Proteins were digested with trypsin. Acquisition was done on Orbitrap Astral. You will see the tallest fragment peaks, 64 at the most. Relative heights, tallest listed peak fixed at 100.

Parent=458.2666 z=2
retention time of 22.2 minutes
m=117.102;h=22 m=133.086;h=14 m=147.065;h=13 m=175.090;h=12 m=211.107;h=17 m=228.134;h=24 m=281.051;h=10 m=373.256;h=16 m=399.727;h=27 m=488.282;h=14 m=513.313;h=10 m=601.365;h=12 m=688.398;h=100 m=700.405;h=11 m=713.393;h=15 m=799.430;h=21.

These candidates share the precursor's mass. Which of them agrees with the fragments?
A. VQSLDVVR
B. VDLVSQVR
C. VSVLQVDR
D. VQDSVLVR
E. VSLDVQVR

Select A (VQSLDVVR).

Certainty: 0.99
Fragment ions: 373.256 is y(3), 488.282 is y(4), 601.365 is y(5), 688.398 is y(6), 228.134 is b(2), 799.430 is y(7)-NH3, 399.727 is y(7)-H2O++, 211.107 is b(2)-NH3